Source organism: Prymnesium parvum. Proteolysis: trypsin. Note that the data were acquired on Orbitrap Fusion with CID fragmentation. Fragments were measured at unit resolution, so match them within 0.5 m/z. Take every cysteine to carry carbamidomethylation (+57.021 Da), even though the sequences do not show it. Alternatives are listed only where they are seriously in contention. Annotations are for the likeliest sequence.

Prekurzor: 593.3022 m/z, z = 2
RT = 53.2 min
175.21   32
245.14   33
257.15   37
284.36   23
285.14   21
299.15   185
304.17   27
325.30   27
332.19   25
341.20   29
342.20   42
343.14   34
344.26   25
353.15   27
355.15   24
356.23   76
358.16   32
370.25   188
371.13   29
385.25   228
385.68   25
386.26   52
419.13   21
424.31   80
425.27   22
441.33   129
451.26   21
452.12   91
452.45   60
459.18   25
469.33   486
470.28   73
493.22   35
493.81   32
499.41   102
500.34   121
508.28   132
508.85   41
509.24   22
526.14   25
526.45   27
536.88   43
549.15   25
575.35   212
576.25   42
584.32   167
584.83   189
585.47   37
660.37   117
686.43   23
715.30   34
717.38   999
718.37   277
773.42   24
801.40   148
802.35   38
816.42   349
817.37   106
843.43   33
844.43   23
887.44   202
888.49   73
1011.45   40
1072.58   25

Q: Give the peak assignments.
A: y_6 (717.38); b_5 (469.33); y_7 (816.42); y_6 M+1 (718.37); y_3 (385.25); y_8 (887.44); b_4 (370.25); b_3 (299.15); p-H2O^2 (584.32); b_8 (801.40); b_6-H2O or y_9^2 (508.28); a_5 (441.33); y_4 (500.34); y_5 (660.37); y_7 M+1 (817.37); y_9-H2O^2 (499.41); b_5 M+1 (470.28); y_8 M+1 (888.49); y_10^2 (536.88); a_4 (342.20); b_10 (1011.45); b_8 M+1 (802.35); y_1 (175.21); b_4 M+1 (371.13); b_4-NH3 (353.15); b_6 (526.45); y_10 (1072.58); a_8 (773.42); b_7 (686.43); b_5-H2O (451.26)

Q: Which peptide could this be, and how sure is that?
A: {"IGQAVGCDPLR": 0.99}

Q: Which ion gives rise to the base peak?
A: Peak m/z 717.38 -> y_6: the last 6 residues (GCDPLR), charge 1+.

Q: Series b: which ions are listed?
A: b3, b4, b5, b6, b7, b8 and b10.

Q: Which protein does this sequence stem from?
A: ubiquitinyl hydrolase 1 (AB1Y20_003766, A0AB34J5M5), residues 869 to 879.

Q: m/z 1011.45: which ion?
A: The ion at m/z 1011.45 is b_10, corresponding to the first 10 residues (IGQAVGCDPL), charge 1+.